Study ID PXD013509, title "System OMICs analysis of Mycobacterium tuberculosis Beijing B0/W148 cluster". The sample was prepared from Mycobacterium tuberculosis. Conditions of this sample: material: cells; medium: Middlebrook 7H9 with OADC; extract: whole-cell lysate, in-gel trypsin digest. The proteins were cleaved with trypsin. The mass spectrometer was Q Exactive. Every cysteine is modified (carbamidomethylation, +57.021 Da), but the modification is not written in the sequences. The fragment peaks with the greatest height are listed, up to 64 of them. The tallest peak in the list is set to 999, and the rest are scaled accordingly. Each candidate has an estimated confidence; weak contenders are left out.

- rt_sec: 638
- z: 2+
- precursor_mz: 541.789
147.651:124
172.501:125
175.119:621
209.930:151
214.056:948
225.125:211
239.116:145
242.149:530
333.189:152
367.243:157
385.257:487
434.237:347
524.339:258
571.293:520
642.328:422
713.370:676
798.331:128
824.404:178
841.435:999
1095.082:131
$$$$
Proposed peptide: IQQAAHTASR
Assignment confidence: almost certain
Elemental formula: C44H75N17O15; Backbone bonds with an ion: 7 of 9; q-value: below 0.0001; Source protein: Vitamin B12-dependent ribonucleoside-diphosphate reductase (nrdZ, P9WH77); Location: 492-501
Fragment assignments: 175.12 is y1, 225.13 is b2-NH3, 239.12 is int(HT), 242.15 is b2, 333.19 is y3, 434.24 is y4, 571.29 is y5, 642.33 is y6, 713.37 is y7, 824.40 is y8-NH3, 841.44 is y8